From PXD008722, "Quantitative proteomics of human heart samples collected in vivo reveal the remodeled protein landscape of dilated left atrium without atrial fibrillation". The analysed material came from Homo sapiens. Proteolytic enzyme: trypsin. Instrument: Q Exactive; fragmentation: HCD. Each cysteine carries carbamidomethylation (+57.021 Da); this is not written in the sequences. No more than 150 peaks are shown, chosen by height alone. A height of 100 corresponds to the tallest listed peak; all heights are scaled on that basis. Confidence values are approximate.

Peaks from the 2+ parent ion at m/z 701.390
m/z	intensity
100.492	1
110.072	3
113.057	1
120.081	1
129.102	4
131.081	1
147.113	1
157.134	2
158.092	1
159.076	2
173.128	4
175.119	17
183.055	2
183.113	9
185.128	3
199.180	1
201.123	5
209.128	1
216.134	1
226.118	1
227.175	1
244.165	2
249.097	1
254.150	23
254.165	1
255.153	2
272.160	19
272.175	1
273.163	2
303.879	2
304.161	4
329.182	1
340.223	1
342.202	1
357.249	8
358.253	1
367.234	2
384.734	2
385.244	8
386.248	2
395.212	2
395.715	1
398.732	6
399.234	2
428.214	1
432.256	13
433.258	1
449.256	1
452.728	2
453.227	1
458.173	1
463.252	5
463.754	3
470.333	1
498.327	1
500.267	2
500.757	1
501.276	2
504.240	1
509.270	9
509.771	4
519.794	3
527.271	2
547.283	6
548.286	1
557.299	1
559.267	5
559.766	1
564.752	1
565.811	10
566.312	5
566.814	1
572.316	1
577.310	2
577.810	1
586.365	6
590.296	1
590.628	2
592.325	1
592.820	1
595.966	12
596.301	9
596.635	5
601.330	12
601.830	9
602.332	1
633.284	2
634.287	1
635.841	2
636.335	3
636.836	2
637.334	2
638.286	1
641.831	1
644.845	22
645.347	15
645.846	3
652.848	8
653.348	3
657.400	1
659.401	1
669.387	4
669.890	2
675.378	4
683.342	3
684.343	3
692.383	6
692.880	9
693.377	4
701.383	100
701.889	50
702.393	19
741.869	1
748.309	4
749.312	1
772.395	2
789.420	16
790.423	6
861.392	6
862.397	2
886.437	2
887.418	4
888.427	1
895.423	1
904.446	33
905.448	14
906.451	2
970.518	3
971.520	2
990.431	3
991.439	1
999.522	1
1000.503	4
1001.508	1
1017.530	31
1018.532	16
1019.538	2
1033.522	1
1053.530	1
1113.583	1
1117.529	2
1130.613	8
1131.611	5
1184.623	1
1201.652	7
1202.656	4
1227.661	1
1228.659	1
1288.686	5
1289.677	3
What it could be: {"ISALLDNKDKER": 0.99}
Calculated monoisotopic mass: 1400.7623 Da
Backbone bonds with an ion: 11 of 11
Protein: Protein phosphatase 1 regulatory subunit 12B (PPP1R12B, O60237)
Protein's organism: Homo sapiens
Neutral mass: 1400.765 Da
Order not fixed by the main ion series: none
Labelled peaks:
int. SA-CO 131.08
int. AL-CO 157.13
y1-NH3 158.09
int. SA 159.08
a2 173.13
y1 175.12
b2-H2O 183.11
int. AL 185.13
int. LL-CO 199.18
b2 201.12
int. LL 227.18
a3 244.17
b3-H2O 254.15
b3-H2O isotope 255.15
b3 272.16
b3 isotope 273.16
y2 304.16
int. LLD 342.20
a4 357.25
a4 isotope 358.25
b4-H2O 367.23
b4 385.24
b4 isotope 386.25
y6 2+ 395.21
y6 2+ isotope 395.72
y3 432.26
y3 isotope 433.26
y7 2+ 452.73
y7 2+ isotope 453.23
a5 470.33
b5 498.33
y8-H2O 2+ 500.27
y8-NH3 2+ 500.76
y8 2+ 509.27
y8 2+ isotope 509.77
y4 547.28
y4 isotope 548.29
y9-NH3 2+ 557.30
y9 2+ 565.81
y9 2+ isotope 566.31
y9 2+ 2nd isotope 566.81
y10-H2O 2+ 592.33
y10-NH3 2+ 592.82
y10 2+ 601.33
y10 2+ isotope 601.83
y10 2+ 2nd isotope 602.33
y11-H2O 2+ 635.84
y11-NH3 2+ 636.34
y11-NH3 2+ isotope 636.84
y11-NH3 2+ 2nd isotope 637.33
y11 2+ 644.85
y11 2+ isotope 645.35
y11 2+ 2nd isotope 645.85
y5 675.38
precursor-H2O 2+ 692.38
precursor-NH3 2+ 692.88
precursor-NH3 2+ isotope 693.38
precursor 2+ 701.38
precursor 2+ isotope 701.89
precursor 2+ 2nd isotope 702.39
y6-NH3 772.40
y6 789.42
y6 isotope 790.42
y7-H2O 886.44
y7-NH3 887.42
y7-NH3 isotope 888.43
y7 904.45
y7 isotope 905.45
y7 2nd isotope 906.45
b9 970.52
b9 isotope 971.52
y8-H2O 999.52
y8-NH3 1000.50
y8-NH3 isotope 1001.51
y8 1017.53
y8 isotope 1018.53
y8 2nd isotope 1019.54
y9-NH3 1113.58
y9 1130.61
y9 isotope 1131.61
y10-NH3 1184.62
y10 1201.65
y10 isotope 1202.66
b11 1227.66
b11 isotope 1228.66
y11 1288.69